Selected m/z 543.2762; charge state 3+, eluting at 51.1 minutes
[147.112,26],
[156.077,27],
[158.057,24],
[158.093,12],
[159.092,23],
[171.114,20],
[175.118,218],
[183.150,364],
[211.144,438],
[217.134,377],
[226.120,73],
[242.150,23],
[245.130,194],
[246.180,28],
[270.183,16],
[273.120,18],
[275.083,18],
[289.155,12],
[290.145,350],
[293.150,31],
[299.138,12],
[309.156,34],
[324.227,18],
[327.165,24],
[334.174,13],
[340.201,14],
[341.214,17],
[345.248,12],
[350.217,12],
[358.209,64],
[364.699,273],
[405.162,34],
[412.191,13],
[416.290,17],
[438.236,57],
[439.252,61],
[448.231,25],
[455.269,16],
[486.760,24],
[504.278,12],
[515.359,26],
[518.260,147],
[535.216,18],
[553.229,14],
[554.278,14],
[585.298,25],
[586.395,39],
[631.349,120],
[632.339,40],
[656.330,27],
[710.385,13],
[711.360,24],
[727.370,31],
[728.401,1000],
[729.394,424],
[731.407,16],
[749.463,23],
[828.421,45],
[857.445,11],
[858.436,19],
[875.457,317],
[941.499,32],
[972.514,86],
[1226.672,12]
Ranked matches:
1) IGGC[+57.0215]WILTAAHC[+57.0215]LR [0.90]
Molecular formula: C71H114N22O18S2
Monoisotopic mass: 1626.8123 Da
Mass error: -3.4 ppm
Cleavages seen: 8 of 13
Protein: Complement factor I (CFI, P05156)
Organism: Homo sapiens
Observed mass: 1626.807 Da
Peptide ends: one end was not made by the enzyme
Order not shown by the fragments: I1-G2, G3-I6, C12-L13
Fragment assignments: {"158.09": "y_1-NH3", "159.09": "imm W", "171.11": "b_2", "175.12": "y_1", "293.15": "y_4^2", "448.23": "y_3", "585.30": "y_4", "656.33": "y_5", "727.37": "y_6", "828.42": "y_7", "941.50": "y_8", "972.51": "b_9"}

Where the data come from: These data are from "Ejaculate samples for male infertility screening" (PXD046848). The biological source of the sample is Homo sapiens. Experimental condition: material: seminal plasma; clinical group: healthy normozoospermic fertile. For digestion, trypsin was used. Instrument: Q Exactive HF.